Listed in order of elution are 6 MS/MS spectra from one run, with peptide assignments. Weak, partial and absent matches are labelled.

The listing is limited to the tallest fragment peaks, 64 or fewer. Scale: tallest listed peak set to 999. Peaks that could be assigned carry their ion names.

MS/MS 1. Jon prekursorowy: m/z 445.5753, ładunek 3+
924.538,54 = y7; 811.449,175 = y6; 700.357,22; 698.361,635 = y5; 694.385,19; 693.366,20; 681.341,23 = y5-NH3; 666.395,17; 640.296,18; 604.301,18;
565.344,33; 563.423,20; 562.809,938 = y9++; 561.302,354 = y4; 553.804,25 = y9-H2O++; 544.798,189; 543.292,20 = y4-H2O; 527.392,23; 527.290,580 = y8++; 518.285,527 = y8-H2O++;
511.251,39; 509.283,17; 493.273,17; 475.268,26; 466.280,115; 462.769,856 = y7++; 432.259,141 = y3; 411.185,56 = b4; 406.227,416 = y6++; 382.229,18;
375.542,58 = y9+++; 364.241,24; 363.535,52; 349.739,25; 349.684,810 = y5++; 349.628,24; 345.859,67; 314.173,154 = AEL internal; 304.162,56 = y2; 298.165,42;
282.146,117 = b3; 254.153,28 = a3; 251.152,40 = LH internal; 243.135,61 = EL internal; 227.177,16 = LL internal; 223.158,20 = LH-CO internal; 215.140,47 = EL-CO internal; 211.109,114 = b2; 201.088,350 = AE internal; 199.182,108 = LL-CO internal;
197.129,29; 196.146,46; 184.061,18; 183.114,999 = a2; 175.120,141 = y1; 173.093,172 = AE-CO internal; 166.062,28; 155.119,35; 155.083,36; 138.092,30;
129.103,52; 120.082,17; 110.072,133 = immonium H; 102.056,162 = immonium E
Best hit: [-18.0106]-EVAELLHEKER [75%]; else something unlisted [25%]

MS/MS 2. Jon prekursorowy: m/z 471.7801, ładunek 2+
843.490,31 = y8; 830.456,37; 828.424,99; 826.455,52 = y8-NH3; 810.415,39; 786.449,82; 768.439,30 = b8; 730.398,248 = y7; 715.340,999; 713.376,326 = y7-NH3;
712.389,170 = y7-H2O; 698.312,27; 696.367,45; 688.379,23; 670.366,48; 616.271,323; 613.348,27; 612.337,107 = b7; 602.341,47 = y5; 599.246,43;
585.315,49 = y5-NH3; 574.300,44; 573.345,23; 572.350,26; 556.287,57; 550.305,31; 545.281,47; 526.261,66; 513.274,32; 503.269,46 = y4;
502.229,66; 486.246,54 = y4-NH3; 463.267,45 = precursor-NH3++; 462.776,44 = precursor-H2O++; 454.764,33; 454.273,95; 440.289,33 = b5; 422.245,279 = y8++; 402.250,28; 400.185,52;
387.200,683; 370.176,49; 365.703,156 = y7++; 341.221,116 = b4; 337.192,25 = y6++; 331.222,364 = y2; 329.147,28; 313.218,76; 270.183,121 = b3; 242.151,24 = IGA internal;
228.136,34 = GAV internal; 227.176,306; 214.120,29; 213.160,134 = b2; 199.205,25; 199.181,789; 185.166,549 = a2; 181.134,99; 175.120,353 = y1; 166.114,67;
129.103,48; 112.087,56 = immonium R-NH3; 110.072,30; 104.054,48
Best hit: VIGAVGDRR [99%]
Modified residues: none; Molecular formula: C39H71N15O12; Calculated mass: 941.5407 Da

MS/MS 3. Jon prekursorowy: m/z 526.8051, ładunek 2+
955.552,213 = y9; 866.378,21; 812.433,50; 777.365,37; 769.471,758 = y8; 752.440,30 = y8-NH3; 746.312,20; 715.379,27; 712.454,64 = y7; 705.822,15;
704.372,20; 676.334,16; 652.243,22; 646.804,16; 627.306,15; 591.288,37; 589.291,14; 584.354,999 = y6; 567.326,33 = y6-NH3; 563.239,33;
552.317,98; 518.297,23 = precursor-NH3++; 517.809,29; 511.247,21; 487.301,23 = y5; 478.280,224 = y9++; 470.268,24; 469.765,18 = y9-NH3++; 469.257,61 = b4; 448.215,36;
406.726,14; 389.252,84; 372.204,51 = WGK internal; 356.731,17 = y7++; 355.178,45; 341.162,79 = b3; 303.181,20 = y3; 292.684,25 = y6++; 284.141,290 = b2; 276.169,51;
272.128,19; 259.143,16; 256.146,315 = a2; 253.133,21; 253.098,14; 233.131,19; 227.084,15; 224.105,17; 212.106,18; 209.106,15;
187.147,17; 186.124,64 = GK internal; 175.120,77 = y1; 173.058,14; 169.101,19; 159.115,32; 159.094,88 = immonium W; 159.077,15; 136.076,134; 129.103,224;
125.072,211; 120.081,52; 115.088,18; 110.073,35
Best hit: PWGKPALGAR [99%]
Modified residues: none; Molecular formula: C49H77N15O11; Calculated mass: 1051.5927 Da

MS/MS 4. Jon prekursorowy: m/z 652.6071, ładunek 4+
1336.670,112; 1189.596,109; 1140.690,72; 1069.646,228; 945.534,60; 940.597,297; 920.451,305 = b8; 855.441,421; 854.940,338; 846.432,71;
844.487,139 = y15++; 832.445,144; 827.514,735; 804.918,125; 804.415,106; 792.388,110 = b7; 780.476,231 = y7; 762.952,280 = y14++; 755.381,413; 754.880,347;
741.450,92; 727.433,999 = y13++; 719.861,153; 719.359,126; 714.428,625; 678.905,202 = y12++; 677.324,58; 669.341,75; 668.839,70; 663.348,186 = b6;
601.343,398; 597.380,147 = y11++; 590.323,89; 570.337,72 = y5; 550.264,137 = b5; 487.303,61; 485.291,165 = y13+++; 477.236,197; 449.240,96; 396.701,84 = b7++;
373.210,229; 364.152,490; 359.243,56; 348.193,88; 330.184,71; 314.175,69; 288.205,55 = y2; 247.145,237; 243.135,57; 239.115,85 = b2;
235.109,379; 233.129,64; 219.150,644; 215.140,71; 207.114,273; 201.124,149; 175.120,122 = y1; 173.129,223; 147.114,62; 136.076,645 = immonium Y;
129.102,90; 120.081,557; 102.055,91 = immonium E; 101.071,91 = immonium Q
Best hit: THPDVLEQYAPYGLTK[+14.0157]PIPANLR [85%]; else something unlisted [15%]
Modified residues: methylation on K16; Molecular formula: C120H187N31O34; Calculated mass: 2606.3857 Da

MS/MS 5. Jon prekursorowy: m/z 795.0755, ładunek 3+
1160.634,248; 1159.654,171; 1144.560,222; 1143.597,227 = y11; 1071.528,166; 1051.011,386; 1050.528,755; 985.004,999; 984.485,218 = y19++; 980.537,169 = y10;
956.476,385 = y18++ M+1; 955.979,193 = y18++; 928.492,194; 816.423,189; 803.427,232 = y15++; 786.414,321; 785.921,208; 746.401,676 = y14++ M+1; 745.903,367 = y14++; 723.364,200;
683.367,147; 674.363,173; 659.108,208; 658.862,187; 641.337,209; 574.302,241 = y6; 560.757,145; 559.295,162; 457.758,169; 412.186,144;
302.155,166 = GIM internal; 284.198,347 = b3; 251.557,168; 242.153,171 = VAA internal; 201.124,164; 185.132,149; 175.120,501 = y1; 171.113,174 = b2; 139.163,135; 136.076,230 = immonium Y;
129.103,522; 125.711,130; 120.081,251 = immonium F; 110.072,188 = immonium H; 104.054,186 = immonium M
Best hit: LGIMGGTFDPIHYGHLVAAEGAR picked at isotope +1 [90%]
Modified residues: none; Molecular formula: C107H164N30O30S; Calculated mass: 2381.1950 Da

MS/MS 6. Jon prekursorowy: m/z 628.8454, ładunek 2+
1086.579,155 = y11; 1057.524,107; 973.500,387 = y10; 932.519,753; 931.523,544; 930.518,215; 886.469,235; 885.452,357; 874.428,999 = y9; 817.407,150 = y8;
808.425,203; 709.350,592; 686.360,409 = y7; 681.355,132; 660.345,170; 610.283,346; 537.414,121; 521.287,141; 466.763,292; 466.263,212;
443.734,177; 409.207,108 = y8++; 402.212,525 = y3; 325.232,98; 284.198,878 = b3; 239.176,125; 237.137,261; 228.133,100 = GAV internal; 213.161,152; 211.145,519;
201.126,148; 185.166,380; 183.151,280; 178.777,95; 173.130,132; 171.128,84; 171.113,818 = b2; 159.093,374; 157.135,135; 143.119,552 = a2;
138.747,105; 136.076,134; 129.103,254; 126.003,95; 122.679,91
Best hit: AVLVGMGGAVHVF [99%]
Modified residues: none; Molecular formula: C58H93N15O14S; Calculated mass: 1255.6747 Da

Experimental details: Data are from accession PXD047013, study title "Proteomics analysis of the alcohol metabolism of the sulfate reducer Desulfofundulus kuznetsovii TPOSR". The sample comes from Desulfofundulus sp. TPOSR. Conditions of this sample: strain: TPOSR (DSM 110707); genome: GCF_011393055.1; material: cells; treatment: lactate (20 mM) as electron donor; time: mid-exponential phase. Digestion: trypsin. Instrument: Orbitrap Exploris 480 (fragmentation by HCD).